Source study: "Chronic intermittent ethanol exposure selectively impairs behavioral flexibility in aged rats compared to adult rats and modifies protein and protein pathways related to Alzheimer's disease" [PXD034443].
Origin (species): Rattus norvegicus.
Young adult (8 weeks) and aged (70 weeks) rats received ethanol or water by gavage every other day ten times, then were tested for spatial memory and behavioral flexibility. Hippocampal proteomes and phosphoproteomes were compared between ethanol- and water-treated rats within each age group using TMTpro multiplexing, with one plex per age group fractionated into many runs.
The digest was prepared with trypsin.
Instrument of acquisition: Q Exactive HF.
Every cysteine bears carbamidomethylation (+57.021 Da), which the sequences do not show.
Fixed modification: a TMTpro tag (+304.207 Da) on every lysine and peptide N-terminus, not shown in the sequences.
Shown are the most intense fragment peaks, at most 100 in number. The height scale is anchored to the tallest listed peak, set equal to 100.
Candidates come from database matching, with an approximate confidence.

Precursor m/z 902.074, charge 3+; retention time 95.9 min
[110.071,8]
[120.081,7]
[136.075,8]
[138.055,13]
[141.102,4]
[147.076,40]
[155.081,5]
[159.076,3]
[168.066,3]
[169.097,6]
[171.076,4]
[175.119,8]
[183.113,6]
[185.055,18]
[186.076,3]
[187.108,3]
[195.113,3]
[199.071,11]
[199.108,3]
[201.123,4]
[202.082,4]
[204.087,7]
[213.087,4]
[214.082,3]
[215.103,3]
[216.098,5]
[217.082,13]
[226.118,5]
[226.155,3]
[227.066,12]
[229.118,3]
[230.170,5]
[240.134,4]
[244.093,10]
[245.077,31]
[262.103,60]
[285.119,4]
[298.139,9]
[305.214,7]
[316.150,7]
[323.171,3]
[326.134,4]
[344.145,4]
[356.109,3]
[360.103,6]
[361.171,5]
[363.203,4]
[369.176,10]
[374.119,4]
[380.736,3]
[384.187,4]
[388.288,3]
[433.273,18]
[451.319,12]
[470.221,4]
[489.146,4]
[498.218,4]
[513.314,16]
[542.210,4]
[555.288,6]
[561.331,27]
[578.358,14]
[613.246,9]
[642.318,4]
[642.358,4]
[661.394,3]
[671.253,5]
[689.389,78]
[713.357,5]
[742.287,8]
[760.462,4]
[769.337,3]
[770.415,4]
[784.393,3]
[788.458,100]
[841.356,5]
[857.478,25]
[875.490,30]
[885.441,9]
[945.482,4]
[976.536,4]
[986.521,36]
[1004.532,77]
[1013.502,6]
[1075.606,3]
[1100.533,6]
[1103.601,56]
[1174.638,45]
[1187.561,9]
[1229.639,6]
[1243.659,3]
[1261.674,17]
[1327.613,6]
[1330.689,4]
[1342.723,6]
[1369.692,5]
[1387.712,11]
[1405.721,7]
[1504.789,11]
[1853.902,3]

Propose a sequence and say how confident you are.
QQQVSEVASSGVAS(ph)LDEDEVDQ
Reliability: 99%
Lower-ranked matches: n/a

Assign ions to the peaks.
b4 788.458
b3 689.389
b6 1004.532
y2 262.103
b7 1103.601
b8 1174.638
y1 147.076
b6-H2O 986.521
y2-NH3 245.077
b5 875.490
b2 561.331
b5-H2O 857.478
b1 433.273
b9 1261.674
internal SE 217.082
b12 1504.789
b11-H2O 1387.712
internal SE-H2O 199.071
y2-H2O 244.093
internal VSE-H2O 298.139
internal VSE 316.150
whole tag 305.214
b11 1405.721
internal VS-H2O 169.097
internal DED 360.103
y3 361.171
internal EDE 374.119
a4 760.462
internal EV-CO 201.123
a6 976.536
internal DEDE 489.146
y3-NH3 344.145
b10-H2O 1330.689
internal EV 229.118
b9-H2O 1243.659
internal EDE-H2O 356.109
a3 661.394
a7 1075.606
internal VD 215.103
internal AS 159.076
internal VS 187.108

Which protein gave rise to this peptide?
RCG36585, isoform CRA_d (Fam131a, A6JS87), residues 340 to 361.

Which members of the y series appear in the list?
y1, y2 and y3.

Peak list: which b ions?
b1, b2, b3, b4, b5, b6, b7, b8, b9, b11 and b12.